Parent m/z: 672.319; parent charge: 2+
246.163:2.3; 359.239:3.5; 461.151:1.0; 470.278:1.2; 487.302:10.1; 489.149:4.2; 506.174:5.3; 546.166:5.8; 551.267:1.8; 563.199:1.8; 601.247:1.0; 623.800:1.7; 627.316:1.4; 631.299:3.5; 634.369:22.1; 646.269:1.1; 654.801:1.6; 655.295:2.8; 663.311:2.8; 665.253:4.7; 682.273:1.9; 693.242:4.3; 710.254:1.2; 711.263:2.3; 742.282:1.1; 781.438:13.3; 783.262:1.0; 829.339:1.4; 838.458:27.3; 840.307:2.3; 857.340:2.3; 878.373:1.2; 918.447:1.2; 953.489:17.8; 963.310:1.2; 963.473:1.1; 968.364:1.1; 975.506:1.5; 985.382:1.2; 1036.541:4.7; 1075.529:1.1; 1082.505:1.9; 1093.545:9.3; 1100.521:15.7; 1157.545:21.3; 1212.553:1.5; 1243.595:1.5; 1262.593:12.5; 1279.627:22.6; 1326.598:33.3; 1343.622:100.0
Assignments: 359.239 = y3, 470.278 = y4-NH3, 487.302 = y4, 506.174 = b4, 563.199 = b5, 634.369 = y5, 663.311 = p-H2O(2+), 710.254 = b6, 781.438 = y6, 829.339 = a7, 838.458 = y7, 857.340 = b7, 953.489 = y8, 968.364 = b8-NH3, 985.382 = b8, 1082.505 = y9-H2O, 1093.545 = y10-CH4SO, 1100.521 = y9, 1157.545 = y10, 1343.622 = p
Top candidate: WGM[Oxidation]DGFFQIAR, 99%
Mods: oxidation on M3; Backbone bonds with an ion: 8 of 10; Order taken from the database: I9-R11

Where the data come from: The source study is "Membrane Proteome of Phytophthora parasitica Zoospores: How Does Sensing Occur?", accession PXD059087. This one is from Phytophthora nicotianae. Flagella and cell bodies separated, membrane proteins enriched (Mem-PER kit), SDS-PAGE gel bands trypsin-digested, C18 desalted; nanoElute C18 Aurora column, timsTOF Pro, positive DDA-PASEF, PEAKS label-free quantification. Conditions of this sample: material: zoospore flagella membrane fraction; time: zoospore stage; medium: V8 liquid medium, then 2% water agar for 7 days, zoospores released in water; extract: membrane-enriched (Mem-PER), SDS-PAGE gel band in-gel tryptic digest. Digestion protease: trypsin. MS instrument: timsTOF Pro.